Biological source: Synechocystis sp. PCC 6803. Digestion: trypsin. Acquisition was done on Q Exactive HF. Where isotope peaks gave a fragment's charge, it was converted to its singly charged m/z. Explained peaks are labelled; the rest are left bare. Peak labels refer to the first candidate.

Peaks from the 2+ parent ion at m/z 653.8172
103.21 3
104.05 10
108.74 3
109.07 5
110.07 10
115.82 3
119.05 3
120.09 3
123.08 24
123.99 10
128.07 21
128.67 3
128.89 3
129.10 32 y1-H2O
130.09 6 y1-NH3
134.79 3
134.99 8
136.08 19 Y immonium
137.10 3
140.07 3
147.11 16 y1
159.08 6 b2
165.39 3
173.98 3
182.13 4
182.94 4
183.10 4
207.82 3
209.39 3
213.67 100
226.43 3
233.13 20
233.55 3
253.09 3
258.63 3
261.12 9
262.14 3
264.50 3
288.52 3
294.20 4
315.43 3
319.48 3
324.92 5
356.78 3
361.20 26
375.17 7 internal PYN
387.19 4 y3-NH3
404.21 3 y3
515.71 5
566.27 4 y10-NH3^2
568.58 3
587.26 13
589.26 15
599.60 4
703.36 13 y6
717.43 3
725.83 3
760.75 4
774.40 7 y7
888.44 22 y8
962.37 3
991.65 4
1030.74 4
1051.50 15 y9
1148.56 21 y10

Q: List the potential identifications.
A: ASPYNAGEIEQK
Confidence: 99%

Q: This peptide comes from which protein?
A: Leucine--tRNA ligase (leuS, P73274), residues 2 to 13.

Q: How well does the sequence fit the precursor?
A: m/z calculated: 653.8173. Resulting error: -0.2 ppm.

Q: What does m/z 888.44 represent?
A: The peak at m/z 888.44 comes from y8, that is, the last 8 residues (NAGEIEQK), charge 1+.